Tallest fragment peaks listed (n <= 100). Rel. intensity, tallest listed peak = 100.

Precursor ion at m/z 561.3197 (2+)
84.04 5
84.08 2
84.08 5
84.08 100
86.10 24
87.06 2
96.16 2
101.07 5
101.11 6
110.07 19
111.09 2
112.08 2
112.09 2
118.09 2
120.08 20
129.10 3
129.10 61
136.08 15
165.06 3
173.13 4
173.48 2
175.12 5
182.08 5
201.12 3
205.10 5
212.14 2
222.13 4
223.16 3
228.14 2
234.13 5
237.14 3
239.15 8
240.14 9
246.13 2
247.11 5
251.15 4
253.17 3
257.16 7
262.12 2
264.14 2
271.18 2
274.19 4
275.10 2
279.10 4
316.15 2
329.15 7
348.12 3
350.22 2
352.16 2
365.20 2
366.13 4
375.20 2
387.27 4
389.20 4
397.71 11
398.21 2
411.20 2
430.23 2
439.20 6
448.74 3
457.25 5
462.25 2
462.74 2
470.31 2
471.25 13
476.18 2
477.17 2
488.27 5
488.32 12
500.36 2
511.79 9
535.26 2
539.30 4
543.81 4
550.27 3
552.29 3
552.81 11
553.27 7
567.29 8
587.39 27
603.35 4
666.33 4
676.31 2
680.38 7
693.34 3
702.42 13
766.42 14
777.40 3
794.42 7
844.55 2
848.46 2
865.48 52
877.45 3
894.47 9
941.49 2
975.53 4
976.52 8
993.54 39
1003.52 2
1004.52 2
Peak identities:
118.09,y(1) +V
274.19,y(2) +R
387.27,y(3) +L
500.36,y(4) +I
587.39,y(5) +S
702.42,y(6) +D
865.48,y(7) +Y
993.54,y(8) +Q
257.16,b(2) +KQ
535.26,b(4) +YD
848.46,b(7) +SIL
975.53,y(8)-H2O
976.52,y(8)-NH3
488.27,y(8)-H2O^2
239.15,b(2)-H2O
240.14,b(2)-NH3
101.11,a(1)
552.81,precursor-NH3^2
316.15,internal DSI
348.12,internal YDS-H2O
366.13,internal YDS
470.31,internal SILR
84.04,immonium Q-NH3
84.08,immonium K-NH3
86.10,immonium L/I
101.07,immonium Q
112.09,immonium R-NH3
136.08,immonium Y
Best match: KQYDSILRV (0.99)
Chemical formula: C50H84N14O15; Monoisotopic mass: 1120.6241 Da; Mass error: +0.7 ppm; Share of listed intensity explained: 50%; Protein's organism: Homo sapiens; Order not shown by the fragments: none
Another precursor seems to contribute: KSDVHLNFY, 2+, precursor 561.78. Ions: y(1) 182.08, y(2) 329.15, b(4) 430.23, b(5) 567.29, b(6) 680.38, y(5) 693.34, b(7) 794.42, b(8) 941.49

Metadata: Sample species: Homo sapiens. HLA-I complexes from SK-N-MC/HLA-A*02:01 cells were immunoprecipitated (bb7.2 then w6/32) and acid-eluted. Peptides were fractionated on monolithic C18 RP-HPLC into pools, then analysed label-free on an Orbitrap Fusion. Experimental condition: run type: fraction series; strain: SK-N-MC expressing HLA-A*02:01; material: cells; health: Ewing sarcoma; treatment: interferon gamma; dose: 100 IU/mL; time: 24 h; extract: HLA class I peptides (bb7.2 immunoprecipitation); fraction: 10. The samples were not digested with a protease. Fragmentation: HCD; instrument: Orbitrap Fusion.